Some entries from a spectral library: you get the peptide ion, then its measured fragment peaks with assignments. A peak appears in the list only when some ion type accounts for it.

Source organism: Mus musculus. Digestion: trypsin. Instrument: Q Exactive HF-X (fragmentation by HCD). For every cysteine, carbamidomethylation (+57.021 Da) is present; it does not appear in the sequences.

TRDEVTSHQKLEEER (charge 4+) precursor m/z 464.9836
102.055	22	immonium E
110.072	68	immonium H
175.119	35	y1
251.617	14	b4^2
304.164	24	y2
351.673	14	b6^2
353.155	13	SHQ internal
356.852	16	y8^3
373.181	13	b3
433.202	25	y3
460.479	22	precursor-H2O^4
460.731	24	precursor-NH3^4
474.229	13	a4
502.227	100	b4
534.777	34	y8^2
562.250	27	y4
578.292	56	y9^2
601.293	37	b5
628.810	51	y10^2
675.330	22	y5
789.378	14	b7
Chance of being right: 99%

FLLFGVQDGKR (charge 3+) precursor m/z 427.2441
101.071	3	immonium Q
120.081	92	immonium F
175.120	14	y1
186.124	100	GK internal
199.180	21	LL-CO internal
205.097	5	FG internal
227.176	9	LL internal
233.165	62	a2
261.161	24	b2
293.653	3	y5-NH3^2
318.181	8	LFG internal
351.699	4	y6^2
360.236	11	y3
380.211	16	y7^2
453.744	29	y8^2
475.263	7	y4
510.285	14	y9^2
586.296	2	y5-NH3
603.323	20	y5
742.390	3	y7-NH3
759.411	30	y7
906.477	8	y8
Chance of being right: 99%

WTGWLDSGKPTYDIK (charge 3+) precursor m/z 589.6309
129.103	100	y1-H2O
130.086	12	y1-NH3
136.076	18	immonium Y
147.113	27	y1
159.092	49	immonium W
242.187	5	y2-H2O
260.140	5	a2
260.197	26	y2
288.134	7	b2
345.156	4	b3
477.201	6	PTYD internal
562.287	7	y10^2
618.827	7	y11^2
621.326	15	y5-H2O
736.390	19	y6
740.377	9	y13^2
740.878	10	y13^2 iso1
790.901	6	y14^2
791.396	7	y14^2 iso1
1123.561	9	y10
Chance of being right: 99%

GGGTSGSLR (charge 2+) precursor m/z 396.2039
158.093	23	y1-NH3
175.119	43	y1
288.203	100	y2
387.197	20	precursor-H2O^2
519.289	5	y5
617.292	5	b8
Chance of being right: 98%

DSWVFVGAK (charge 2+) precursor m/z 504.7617
120.081	9	immonium F
129.103	12	y1-H2O
130.087	5	y1-NH3
147.113	11	y1
159.092	100	immonium W
175.072	33	a2
203.067	13	b2
218.150	6	y2
219.150	4	VF-CO internal
246.123	4	SW-CO internal
247.145	6	VF internal
256.108	2	SW-H2O internal
258.162	12	WV-CO internal
274.119	5	SW internal
275.172	31	y3
286.156	6	WV internal
304.165	5	FVG internal
371.135	24	b3-H2O
374.240	21	y4
389.146	8	b3
395.219	24	y7-NH3^2
403.733	2	y7^2
521.309	61	y5
620.377	70	y6
806.457	22	y7
Chance of being right: 99%